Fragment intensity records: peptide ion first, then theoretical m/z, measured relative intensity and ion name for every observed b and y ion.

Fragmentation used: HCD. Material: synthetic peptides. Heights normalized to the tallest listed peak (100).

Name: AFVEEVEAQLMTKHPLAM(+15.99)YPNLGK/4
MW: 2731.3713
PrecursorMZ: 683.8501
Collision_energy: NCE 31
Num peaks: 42
147.113 16 y1+
204.134 21 y2+
219.113 100 b2+
317.218 11 y3+
318.181 18 b3+
431.261 3 y4+
447.224 3 b4+
528.314 36 y5+
560.297 33 y10++
576.266 4 b5+
628.826 8 y11++
632.329 4 b17+++
643.674 5 y17+++
675.335 9 b6+
681.341 5 b18+++
686.689 11 y18+++
691.377 10 y6+
692.874 4 y12++
719.711 10 y19+++
735.695 5 b19+++
743.398 10 y13++
762.726 21 y20+++
804.377 5 b7+
805.740 27 y21+++
806.061 38 b21+++
808.918 26 y14++
838.413 5 y7+
838.763 15 y22+++
865.460 30 y15++
909.450 14 y8+
912.472 8 b16++
929.489 13 y16++
965.008 30 y17++
1021.508 10 b18++
1022.534 7 y9+
1029.529 23 y18++
1079.063 10 y19++
1119.587 26 y10+
1143.585 22 y20++
1208.587 5 b21++
1256.646 10 y11+
1257.640 9 y22++

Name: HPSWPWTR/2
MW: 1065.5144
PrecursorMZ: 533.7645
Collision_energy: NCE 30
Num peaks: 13
175.119 9 y1+
235.119 100 b2+
276.167 2 y2+
280.153 2 y4++
322.151 2 b3+
373.193 2 y5++
462.246 3 y3+
465.235 41 y7++
508.230 2 b4+
559.299 39 y4+
745.378 31 y5+
832.410 57 y6+
929.463 74 y7+

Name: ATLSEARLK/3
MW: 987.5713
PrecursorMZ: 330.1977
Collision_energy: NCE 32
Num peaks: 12
147.113 13 y1+
173.092 14 b2+
244.171 3 y4++
260.197 6 y2+
308.692 1 y5++
352.208 9 y6++
408.751 2 y7++
416.298 5 y3+
487.335 53 y4+
616.378 29 y5+
703.410 100 y6+
816.494 2 y7+

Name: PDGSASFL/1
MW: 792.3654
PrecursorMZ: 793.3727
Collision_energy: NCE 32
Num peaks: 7
213.087 64 b2+
270.108 100 b3+
279.170 23 y2+
357.140 79 b4+
428.178 46 b5+
515.210 47 b6+
662.278 22 b7+

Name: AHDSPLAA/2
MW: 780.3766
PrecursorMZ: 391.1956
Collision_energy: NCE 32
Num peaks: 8
161.092 50 y2+
209.103 42 b2+
254.611 7 b5++
324.130 35 b3+
411.162 100 b4+
508.215 53 b5+
621.299 41 b6+
692.336 4 b7+

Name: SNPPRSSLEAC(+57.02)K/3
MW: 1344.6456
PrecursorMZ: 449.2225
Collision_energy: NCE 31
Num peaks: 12
147.113 7 y1+
202.082 16 b2+
307.143 9 y2+
378.181 9 y3+
420.222 2 b8++
475.740 2 y8++
507.223 5 y4+
524.266 31 y9++
572.793 100 y10++
620.307 1 y5+
839.437 3 b8+
1047.525 1 y9+

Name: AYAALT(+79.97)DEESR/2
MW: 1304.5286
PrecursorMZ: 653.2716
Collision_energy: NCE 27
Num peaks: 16
235.108 96 b2+
262.151 14 y2+
306.145 87 b3+
377.182 38 b4+
391.194 100 y3+
465.184 15 y7++
490.266 10 b5+
500.703 14 y8++
520.236 25 y4+
536.221 42 y9++
617.753 12 y10++
635.263 32 y5+
816.277 31 y6+
929.361 34 y7+
1000.398 61 y8+
1071.435 63 y9+